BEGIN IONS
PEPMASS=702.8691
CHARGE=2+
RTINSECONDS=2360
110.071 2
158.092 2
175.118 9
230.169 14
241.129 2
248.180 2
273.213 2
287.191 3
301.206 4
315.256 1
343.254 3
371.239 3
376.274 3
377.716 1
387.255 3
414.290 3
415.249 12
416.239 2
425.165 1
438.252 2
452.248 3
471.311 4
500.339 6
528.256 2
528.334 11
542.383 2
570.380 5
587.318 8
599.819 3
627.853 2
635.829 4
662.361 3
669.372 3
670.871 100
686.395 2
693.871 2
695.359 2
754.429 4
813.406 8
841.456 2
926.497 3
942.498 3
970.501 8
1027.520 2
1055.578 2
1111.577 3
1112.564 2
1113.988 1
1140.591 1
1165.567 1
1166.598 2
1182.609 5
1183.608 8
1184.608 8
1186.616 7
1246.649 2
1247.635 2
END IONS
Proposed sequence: [TMT6plex]-GQLPESELM[Oxidation]R
Estimated probability: 0.99
Alternative assignments: none in contention
Mods: a TMT 6/10/11-plex tag on the N-terminus and oxidation on M9 | Precursor error: -3.2 ppm | Intensity explained: 62% | Protein match: Protrudin (Zfyve27, Q3TXX3) | Position in protein: 115-124 | Protein's organism: Mus musculus | Stretches of unproven order: P4-E5, L8-M9
Peak identities:
precursor-CH4SO 2+ 670.871
whole tag 230.169
b2 415.249
b3 528.334
y1 175.118
y7-CH4SO 813.406
b7 970.501
a3 500.339
b5 754.429
y3-CH4SO 371.239
a2 387.255
y8-CH4SO 926.497
b1 287.191
precursor-H2O 2+ 693.871
y1-NH3 158.092
b6 841.456

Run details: The study's record names Homo sapiens and Mus musculus. The sample: method: TMT isobaric labelling, high pH reversed-phase fractionation, nanoLC-MS/MS DDA; fraction: fraction 7. Digestion: trypsin. Ions fragmented via HCD.